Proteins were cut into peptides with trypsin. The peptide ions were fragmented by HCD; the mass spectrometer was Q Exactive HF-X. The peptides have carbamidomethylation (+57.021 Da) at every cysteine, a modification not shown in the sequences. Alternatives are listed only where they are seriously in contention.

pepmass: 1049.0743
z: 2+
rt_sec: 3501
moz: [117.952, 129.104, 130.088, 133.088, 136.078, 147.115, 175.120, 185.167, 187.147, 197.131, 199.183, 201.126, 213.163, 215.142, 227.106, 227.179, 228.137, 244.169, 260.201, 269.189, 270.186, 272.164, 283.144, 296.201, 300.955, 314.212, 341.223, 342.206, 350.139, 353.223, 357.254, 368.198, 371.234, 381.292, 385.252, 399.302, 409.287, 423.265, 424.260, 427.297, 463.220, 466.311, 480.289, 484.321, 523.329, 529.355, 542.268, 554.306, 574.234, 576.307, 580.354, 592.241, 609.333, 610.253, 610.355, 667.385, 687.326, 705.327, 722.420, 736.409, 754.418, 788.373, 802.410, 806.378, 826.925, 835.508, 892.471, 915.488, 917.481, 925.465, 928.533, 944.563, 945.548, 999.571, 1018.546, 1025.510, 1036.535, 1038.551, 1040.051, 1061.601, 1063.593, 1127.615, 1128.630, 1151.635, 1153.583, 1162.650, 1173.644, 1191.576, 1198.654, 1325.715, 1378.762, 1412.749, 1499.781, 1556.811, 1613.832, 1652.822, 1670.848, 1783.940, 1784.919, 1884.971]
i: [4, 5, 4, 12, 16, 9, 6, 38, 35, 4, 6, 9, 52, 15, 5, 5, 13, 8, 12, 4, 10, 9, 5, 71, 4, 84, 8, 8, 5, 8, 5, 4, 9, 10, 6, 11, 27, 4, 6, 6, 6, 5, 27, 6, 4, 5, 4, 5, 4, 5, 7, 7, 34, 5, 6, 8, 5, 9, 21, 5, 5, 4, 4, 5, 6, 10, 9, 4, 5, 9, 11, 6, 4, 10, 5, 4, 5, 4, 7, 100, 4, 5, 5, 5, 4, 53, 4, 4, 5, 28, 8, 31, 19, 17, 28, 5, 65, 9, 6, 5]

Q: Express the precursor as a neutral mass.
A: 2096.134 Da; that is (m/z − 1.00728) times 2.

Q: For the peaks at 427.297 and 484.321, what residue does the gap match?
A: Observed difference: 57.024. Matching residue: glycine (G). Residue mass: 57.021.

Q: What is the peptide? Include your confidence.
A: IVTIGGGSSYTPELIEGYIK (99%)

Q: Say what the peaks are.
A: 147.12 y1 | 260.20 y2 | 423.27 y3 | 480.29 y4 | 609.33 y5 | 722.42 y6 | 835.51 y7 | 1061.60 y9 | 1162.65 y10 | 1325.72 y11 | 1412.75 y12 | 1499.78 y13 | 1556.81 y14 | 1613.83 y15 | 1670.85 y16 | 1783.94 y17 | 892.47 y17^2+ | 1884.97 y18 | 213.16 b2 | 314.21 b3 | 427.30 b4 | 484.32 b5 | 1036.54 b11 | 129.10 y1-H2O | 130.09 y1-NH3 | 826.93 y16-H2O^2+ | 296.20 b3-H2O | 409.29 b4-H2O | 466.31 b5-H2O | 523.33 b6-H2O | 580.35 b7-H2O | 667.39 b8-H2O | 754.42 b9-H2O | 917.48 b10-H2O | 185.17 a2 | 399.30 a4 | 187.15 internal-TI-CO | 197.13 internal-TI-H2O | 199.18 internal-LI-CO | 201.13 internal-VT | 215.14 internal-TI | 227.11 internal-PE | 227.18 internal-LI | 228.14 internal-IGG | 272.16 internal-TIG | 350.14 internal-EGY | 371.23 internal-VTIG | 136.08 imm. Y

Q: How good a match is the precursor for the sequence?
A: Theory gives m/z 1049.0593; the error is then +14.3 ppm.

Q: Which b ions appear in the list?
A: b2, b3, b4, b5 and b11.

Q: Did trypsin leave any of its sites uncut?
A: The peptide contains none.